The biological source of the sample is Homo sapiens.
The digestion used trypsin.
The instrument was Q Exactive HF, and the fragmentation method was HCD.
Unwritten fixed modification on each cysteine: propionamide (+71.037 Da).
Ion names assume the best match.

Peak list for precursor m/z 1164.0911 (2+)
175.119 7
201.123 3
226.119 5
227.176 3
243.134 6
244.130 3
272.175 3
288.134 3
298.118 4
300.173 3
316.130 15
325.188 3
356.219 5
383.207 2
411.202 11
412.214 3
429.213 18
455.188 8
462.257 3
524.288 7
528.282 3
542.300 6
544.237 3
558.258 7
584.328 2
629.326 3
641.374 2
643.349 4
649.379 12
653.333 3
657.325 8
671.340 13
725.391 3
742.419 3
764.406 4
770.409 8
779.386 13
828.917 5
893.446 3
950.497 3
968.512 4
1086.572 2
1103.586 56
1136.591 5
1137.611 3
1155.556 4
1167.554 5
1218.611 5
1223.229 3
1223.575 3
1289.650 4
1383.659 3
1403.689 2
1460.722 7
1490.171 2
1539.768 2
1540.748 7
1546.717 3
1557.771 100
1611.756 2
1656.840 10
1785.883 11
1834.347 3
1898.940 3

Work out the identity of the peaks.
175.12 y1, 649.38 y5, 764.41 y6, 893.45 y7, 1103.59 y9, 1218.61 y10, 1289.65 y11, 1403.69 y12, 1460.72 y13, 1557.77 y14, 779.39 y14²⁺, 1656.84 y15, 828.92 y15²⁺, 1785.88 y16, 316.13 b2, 429.21 b3, 542.30 b4, 671.34 b5, 770.41 b6, 1539.77 y14-H2O, 1540.75 y14-NH3, 298.12 b2-H2O, 411.20 b3-H2O, 524.29 b4-H2O, 653.33 b5-H2O, 288.13 a2, 643.35 a5, 742.42 a6, 227.18 int(LI), 243.13 int(IE), 272.18 int(WL-CO), 300.17 int(WL), 356.22 int(LIE), 455.19 int(PGNAD)

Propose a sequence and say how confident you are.
EWLIEVPGNADPLEDQFAKR
Assignment confidence: firm, 99%

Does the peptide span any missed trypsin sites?
It contains 1, located after K19.

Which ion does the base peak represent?
The annotation at m/z 1557.771 is y14, which stands for the last 14 residues (PGNADPLEDQFAKR), charge 1+.